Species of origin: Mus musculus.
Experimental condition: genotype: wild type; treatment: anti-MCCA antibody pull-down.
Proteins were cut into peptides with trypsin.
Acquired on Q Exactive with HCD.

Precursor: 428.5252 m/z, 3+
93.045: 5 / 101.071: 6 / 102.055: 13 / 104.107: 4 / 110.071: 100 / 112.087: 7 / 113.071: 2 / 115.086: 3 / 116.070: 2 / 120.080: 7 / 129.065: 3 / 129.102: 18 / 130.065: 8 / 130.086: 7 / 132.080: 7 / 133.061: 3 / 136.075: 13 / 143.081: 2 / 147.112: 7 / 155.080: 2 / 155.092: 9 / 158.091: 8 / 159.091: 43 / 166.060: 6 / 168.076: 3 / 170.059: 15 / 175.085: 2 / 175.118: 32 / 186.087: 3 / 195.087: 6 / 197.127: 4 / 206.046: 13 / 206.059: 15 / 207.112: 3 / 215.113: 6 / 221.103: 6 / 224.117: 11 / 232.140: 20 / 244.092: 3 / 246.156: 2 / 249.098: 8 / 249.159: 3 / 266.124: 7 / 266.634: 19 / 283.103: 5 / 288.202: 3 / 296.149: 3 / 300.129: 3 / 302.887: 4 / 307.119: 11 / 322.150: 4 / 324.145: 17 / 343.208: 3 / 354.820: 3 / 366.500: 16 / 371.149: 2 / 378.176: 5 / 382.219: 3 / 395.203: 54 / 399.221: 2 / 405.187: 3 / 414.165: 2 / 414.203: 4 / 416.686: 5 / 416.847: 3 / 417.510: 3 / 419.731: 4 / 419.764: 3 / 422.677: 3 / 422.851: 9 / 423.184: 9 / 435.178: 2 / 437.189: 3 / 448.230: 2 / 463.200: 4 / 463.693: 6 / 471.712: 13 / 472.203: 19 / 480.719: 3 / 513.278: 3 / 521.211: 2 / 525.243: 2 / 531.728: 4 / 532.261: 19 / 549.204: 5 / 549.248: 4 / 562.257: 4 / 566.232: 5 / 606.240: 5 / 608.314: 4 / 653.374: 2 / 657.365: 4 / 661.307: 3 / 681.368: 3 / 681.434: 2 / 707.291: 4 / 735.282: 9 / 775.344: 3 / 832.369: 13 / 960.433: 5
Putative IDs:
* WHQGNEHYGR - 0.99
PTMs: none
Error: -4.2 ppm
Explained intensity: 62%
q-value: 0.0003
Protein's organism: Mus musculus
Order not shown by the fragments: none
Identified fragments: 101.071: Imm-Q; 102.055: Imm-E; 110.071: Imm-H; 112.087: Imm-R-NH3; 136.075: Imm-Y; 158.091: y1-NH3; 159.091: Imm-W; 175.118: y1; 186.087: int. QG; 215.113: y2-NH3; 232.140: y2; 244.092: int. NE; 266.124: int. HQ; 266.634: y4 2+; 296.149: a2; 300.129: int. QGN; 322.150: y5-H2O 2+; 324.145: b2; 366.500: y9 3+; 378.176: y3-NH3; 395.203: y3; 416.686: y7 2+; 422.851: parent-NH3 3+; 423.184: parent-NH3 3+ isotope; 435.178: b3-NH3; 437.189: int. HQGN; 471.712: y8-H2O 2+; 472.203: y8-NH3 2+; 480.719: y8 2+; 532.261: y4; 549.248: y9 2+; 606.240: b5-NH3; 661.307: y5; 735.282: b6-NH3; 775.344: y6; 832.369: y7; 960.433: y8